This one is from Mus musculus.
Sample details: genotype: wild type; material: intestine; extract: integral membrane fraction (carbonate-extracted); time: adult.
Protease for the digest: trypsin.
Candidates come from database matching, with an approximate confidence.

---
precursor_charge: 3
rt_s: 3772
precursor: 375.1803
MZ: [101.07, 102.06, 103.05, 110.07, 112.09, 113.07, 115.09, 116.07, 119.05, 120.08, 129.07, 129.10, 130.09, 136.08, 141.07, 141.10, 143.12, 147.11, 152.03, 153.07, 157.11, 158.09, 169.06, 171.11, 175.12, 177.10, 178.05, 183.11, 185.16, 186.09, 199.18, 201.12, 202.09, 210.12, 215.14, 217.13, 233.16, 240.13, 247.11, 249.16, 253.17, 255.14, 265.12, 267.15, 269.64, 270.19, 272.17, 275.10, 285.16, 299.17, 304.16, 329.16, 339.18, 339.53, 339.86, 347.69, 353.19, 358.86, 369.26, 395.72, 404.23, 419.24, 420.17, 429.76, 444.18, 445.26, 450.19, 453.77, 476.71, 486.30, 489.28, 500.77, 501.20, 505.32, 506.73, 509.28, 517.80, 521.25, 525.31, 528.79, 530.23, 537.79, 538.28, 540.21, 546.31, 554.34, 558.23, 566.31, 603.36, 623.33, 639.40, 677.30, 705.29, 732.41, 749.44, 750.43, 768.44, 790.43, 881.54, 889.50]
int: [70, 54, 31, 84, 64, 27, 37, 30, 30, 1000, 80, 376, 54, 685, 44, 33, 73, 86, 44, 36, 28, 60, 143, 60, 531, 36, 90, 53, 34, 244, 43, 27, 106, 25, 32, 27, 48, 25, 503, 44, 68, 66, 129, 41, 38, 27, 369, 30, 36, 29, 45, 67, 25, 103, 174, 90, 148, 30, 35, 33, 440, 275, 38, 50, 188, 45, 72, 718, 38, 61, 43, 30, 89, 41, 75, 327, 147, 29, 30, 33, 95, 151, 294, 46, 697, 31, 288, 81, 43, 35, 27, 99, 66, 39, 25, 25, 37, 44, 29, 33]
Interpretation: RGDDGGFFPR (0.99)
Mods: none
Formula: C49H70N16O15
Precursor mass error: -1.4 ppm
Share of listed intensity explained: 30%
Bonds covered: 7 of 9
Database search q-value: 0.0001
Identified fragments:
m/z 120.08: F immonium
m/z 175.12: y1
m/z 272.17: y2
m/z 558.23: b6
m/z 419.24: y3
m/z 444.18: b4
m/z 677.30: a7
m/z 530.23: a6
m/z 501.20: b5
m/z 566.31: y4
m/z 329.16: b3
m/z 255.14: y2-17
m/z 705.29: b7
m/z 112.09: R-17 immonium
m/z 158.09: y1-17
m/z 540.21: b6-18
m/z 623.33: y5
m/z 157.11: y1-18
m/z 210.12: y3(2+)